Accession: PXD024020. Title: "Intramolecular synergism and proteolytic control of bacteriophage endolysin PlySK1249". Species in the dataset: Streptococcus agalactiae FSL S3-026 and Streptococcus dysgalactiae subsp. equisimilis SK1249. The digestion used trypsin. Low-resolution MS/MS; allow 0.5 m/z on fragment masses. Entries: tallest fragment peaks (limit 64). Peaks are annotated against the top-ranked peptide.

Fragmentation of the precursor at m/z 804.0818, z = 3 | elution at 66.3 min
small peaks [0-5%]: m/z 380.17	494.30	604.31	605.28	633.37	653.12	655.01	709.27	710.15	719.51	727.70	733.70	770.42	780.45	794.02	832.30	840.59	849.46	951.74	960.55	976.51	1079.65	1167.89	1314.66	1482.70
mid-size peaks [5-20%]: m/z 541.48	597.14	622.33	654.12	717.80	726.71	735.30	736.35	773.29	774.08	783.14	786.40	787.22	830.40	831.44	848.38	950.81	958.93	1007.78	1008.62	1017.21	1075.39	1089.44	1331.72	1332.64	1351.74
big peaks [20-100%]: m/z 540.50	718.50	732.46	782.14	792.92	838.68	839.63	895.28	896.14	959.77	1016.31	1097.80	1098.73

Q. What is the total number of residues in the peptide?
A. Length: 20 residues.

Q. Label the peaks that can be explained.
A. 633.37 y5+, 770.42 y6+, 1079.65 y9+, 540.50 y9++, 654.12 y11++, 717.80 y12++, 782.14 y13++, 838.68 y14++, 895.28 y15++, 958.93 y16++, 1016.31 y17++, 1097.80 y18++, 732.46 y18+++, 380.17 b3+, 494.30 b4+, 622.33 b5+, 735.30 b6+, 848.38 b7+, 976.51 b8+, 1331.72 b11+, 1075.39 b18++, 604.31 b5-H2O+, 605.28 b5-NH3+, 830.40 b7-H2O+, 831.44 b7-NH3+, 1314.66 b11-NH3+, 597.14 y10++ or y15+++, 773.29 y13-H2O++ or y13-NH3++, 736.35 b6+ 13C, 832.30 b7-NH3+ 13C, 849.46 b7+ 13C, 1332.64 b11+ 13C

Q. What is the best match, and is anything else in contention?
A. SEYNQLLQQNLPVLHIEESR - very high, 99%

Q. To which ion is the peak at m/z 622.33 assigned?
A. That's b5+ at m/z 622.33, in other words the first 5 residues (SEYNQ), charge 1+.

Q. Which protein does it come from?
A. ABC transporter, substrate-binding protein (AX245_05330, R4Z8U3, Streptococcus agalactiae), residues 237 to 256 (other genes whose proteins hold it: 3).

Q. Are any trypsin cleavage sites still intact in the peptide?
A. Count: 0.

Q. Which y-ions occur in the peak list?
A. y5, y6, y9, y11, y12, y13, y14, y15, y16, y17 and y18.